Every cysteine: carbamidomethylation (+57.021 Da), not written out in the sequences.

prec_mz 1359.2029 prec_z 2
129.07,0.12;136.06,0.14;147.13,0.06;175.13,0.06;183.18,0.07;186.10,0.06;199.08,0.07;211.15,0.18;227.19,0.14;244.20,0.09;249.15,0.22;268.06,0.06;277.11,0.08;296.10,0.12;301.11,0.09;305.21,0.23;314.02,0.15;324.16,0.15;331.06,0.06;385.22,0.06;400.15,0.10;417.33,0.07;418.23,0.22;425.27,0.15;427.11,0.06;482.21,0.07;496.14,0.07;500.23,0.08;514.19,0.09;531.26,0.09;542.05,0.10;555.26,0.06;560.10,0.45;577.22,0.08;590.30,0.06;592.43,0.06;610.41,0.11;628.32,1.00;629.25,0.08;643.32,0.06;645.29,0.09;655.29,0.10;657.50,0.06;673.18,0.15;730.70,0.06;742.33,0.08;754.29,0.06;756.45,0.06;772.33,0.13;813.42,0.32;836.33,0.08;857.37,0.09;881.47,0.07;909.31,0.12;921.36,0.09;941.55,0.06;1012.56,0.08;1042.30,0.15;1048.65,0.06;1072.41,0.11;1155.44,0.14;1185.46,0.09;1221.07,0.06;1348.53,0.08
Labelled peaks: 628.32 y6; 813.42 y8; 305.21 y3; 249.15 a2; 418.23 y4; 129.07 y1-H2O; 610.41 y6-H2O; 400.15 y4-H2O; 1185.46 b10; 921.36 a8; 514.19 y5-NH3; 531.26 y5; 1348.53 b11; 629.25 y6 M+1; 836.33 b7; 277.11 b2; 186.10 y2-H2O; 590.30 b5; 147.13 y1; 941.55 y17^2; 756.45 y7; 1221.07 y22^2
Interpretation: YLPESMDIVHYVDNLDGKPLLTGK - 99%
Elemental formula: C123H193N29O38S; Intensity explained: 44%; Bond coverage: 12 of 23; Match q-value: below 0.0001

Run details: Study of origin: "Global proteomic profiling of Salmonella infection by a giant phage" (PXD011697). Species sampled: Salmonella phage SPN3US. The peptides come from proteins digested with trypsin. Analysis was carried out on Orbitrap Fusion Lumos. The fragment scans are low resolution (about ±0.5 m/z).